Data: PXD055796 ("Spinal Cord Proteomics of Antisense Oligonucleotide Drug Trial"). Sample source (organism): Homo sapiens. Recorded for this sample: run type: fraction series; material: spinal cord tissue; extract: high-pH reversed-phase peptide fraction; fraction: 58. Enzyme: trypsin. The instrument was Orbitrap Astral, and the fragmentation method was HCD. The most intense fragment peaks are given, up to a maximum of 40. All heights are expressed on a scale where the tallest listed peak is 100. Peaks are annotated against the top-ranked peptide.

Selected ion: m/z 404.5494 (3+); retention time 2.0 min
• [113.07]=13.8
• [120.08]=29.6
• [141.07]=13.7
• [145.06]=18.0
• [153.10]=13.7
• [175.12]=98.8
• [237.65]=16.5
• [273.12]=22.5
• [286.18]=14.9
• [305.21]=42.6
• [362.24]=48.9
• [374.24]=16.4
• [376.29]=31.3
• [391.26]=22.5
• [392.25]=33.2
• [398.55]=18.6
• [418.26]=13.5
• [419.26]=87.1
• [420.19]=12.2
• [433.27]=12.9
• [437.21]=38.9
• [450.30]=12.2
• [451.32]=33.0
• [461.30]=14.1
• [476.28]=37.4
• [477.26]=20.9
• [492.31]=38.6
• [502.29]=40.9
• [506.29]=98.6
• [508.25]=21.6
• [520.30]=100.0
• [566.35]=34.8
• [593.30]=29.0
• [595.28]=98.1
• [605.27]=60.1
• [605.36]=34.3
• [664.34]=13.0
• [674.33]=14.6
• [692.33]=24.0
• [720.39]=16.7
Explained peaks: 175.12 = y1 +R | 437.21 = y3 +FD | 508.25 = y4 +A | 595.28 = y5 +S | 692.33 = y6 +P | 362.24 = b1 +(+304.21)-G | 419.26 = b2 +G | 520.30 = b3 +T | 273.12 = y2-NH3 | 420.19 = y3-NH3 | 674.33 = y6-H2O | 502.29 = b3-H2O | 391.26 = a2 | 492.31 = a3 | 398.55 = parent-H2O+++ | 120.08 = imm(F) | 305.21 = cleaved tag
Suggested sequence: (+304.21)-GGTPSAFDR (99%)
Modifications: a TMTpro tag on the N-terminus | Calculated monoisotopic mass: 1210.6267 Da | Matched intensity: 56% | Backbone bonds with an ion: 7 of 8 | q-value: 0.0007